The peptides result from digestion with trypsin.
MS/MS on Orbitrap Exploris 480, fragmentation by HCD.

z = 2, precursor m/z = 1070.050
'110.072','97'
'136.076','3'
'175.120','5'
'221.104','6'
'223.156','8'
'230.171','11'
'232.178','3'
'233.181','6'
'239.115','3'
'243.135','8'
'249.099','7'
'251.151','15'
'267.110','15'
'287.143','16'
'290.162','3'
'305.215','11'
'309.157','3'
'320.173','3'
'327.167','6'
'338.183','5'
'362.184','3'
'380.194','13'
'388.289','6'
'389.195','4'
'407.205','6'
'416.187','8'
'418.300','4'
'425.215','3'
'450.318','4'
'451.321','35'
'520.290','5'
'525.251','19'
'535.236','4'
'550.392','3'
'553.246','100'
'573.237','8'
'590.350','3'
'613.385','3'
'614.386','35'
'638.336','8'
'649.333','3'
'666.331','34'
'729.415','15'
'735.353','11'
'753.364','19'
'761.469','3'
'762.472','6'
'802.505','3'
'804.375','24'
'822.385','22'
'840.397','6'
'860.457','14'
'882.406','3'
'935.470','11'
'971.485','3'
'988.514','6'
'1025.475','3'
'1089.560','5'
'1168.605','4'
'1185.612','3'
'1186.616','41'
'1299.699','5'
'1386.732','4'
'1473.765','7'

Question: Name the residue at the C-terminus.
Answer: Lysine, i.e. K.

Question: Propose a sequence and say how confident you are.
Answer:
* [+42.0106]-MLEHLSSLPTQMDYK[+304.2071] | 99%

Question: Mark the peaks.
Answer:
110.072: imm H
136.076: imm Y
223.156: int(HL-28)
239.115: int(EH-28)
243.135: int(LE)
249.099: int(EH-18)
251.151: int(HL)
267.110: int(EH)
287.143: b2
305.215: tag ion
309.157: int(PTQ-18)
320.173: int(HLS-18)
327.167: int(PTQ)
338.183: int(HLS)
362.184: int(LEH-18)
380.194: int(LEH)
416.187: b3
425.215: int(HLSS)
451.321: y1
525.251: a4
535.236: b4-18
553.246: b4
573.237: int(PTQMD)
614.386: y2
638.336: a5
666.331: b5
729.415: y3
735.353: b6-18
753.364: b6
822.385: b7-18
840.397: b7
860.457: y4
935.470: b8-18
971.485: y5-17
988.514: y5
1089.560: y6
1168.605: y7-18
1186.616: y7
1299.699: y8
1386.732: y9
1473.765: y10

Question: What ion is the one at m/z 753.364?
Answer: m/z 753.364 is labelled b6, which refers to the first 6 residues (MLEHLS), charge 1+.

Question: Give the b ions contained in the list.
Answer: b2, b3, b4, b5, b6 and b7.

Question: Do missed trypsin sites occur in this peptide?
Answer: Count: 0.